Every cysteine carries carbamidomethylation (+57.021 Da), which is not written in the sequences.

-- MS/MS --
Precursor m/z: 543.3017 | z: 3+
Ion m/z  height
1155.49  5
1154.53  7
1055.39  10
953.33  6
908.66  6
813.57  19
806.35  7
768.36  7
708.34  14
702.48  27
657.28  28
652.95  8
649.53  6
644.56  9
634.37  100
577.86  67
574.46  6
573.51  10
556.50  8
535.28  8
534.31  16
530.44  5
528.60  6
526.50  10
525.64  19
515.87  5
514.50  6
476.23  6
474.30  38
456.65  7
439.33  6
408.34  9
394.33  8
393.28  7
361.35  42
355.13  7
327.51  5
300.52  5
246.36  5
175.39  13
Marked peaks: 175.39 (y1), 246.36 (y2), 361.35 (y3), 408.34 (y7^2), 474.30 (y4), 514.50 (y9^2), 528.60 (b10^2), 556.50 (y5-NH3), 573.51 (y5), 577.86 (b11^2), 634.37 (b12^2), 702.48 (y6), 708.34 (y13^2), 813.57 (b8), 908.66 (b9-H2O)
Leading candidate: VIDASDVILEVLDAR
Match probability: 0.99
Chemical formula: C71H122N18O25 | Mass error: +0.3 ppm | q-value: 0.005 | Measured neutral mass: 1626.883 Da | Order taken from the database: V1-I2, D3-D6, V7-I8

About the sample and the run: Proteins were subjected to digestion with trypsin. Acquisition instrument: LTQ Orbitrap. Fragment tolerance: 0.5 m/z.